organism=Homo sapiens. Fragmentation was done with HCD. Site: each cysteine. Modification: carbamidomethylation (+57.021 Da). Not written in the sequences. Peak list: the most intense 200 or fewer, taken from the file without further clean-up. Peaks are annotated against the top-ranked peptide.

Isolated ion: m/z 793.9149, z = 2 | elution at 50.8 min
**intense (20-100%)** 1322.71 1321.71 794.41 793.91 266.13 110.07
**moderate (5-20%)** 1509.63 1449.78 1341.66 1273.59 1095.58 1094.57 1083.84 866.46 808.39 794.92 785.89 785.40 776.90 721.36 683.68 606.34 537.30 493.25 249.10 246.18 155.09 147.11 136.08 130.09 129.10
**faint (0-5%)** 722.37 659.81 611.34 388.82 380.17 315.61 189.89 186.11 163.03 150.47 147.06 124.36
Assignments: 147.11 y1, 246.18 y2, 537.30 y4, 866.46 y7, 1094.57 y9, 1321.71 y11, 1449.78 y12, 266.13 b2, 380.17 b3, 493.25 b4, 606.34 b5, 721.36 b6, 808.39 b7, 1341.66 b11, 129.10 y1-H2O, 130.09 y1-NH3, 249.10 b2-NH3, 785.40 precursor-NH3++, 793.91 precursor++, 110.07 Imm-H, 136.08 Imm-Y, 1095.58 y9 M+1, 1322.71 y11 M+1
Peptide: HQNLLDSLEQYVK, 99%
PTMs: none | Elemental formula: C70H111N19O23 | Theoretical neutral mass: 1585.8100 Da | Precursor error: +3.3 ppm | Intensity explained: 61% | Bonds covered: 10 of 12 | Organism: Homo sapiens | Measured neutral mass: 1585.815 Da